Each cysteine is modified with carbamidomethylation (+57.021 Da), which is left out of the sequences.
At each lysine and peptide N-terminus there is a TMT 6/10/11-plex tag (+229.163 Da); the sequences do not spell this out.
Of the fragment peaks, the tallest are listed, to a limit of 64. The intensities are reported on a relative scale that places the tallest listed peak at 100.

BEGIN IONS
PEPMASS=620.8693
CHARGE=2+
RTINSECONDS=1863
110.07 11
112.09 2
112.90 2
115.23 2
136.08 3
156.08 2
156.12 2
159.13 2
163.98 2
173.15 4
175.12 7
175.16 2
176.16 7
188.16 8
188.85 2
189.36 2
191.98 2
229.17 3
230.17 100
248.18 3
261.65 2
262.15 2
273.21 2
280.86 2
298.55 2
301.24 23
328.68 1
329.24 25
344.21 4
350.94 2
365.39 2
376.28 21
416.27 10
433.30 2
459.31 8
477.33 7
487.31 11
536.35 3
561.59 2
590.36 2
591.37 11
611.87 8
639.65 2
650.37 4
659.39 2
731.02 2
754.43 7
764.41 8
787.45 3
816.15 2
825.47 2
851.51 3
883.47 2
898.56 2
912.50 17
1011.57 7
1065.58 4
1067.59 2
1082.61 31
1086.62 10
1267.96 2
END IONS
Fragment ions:
immonium Y	136.08
tag ion	230.17
a1	301.24
b1	329.24
y1	376.28
b2	416.27
a3	459.31
y2	477.33
b3	487.31
y3	591.37
p-H2O++	611.87
b4	650.37
y4	754.43
b5	764.41
y5	825.47
y6	912.50
Best candidate: VSAYNTK
P(correct): 0.99
Share of listed intensity explained: 62%
Bond coverage: 6 of 6
From protein: Lysosome membrane protein 2 (LOC100698771, A0A669CN48)

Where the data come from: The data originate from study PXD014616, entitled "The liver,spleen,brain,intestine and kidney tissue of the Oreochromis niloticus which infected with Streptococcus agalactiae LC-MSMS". The material is from Oreochromis niloticus niloticus. Tissue lysis in urea/SDS, reduction, alkylation, trypsin digestion, TMT labelling, pooling, high-pH reversed-phase fractionation, then nanoLC C18 with Q Exactive MS/MS (m/z 350-1300). The sample: fraction: 5. Protein cleavage by trypsin. Recorded with HCD fragmentation (instrument: Q Exactive).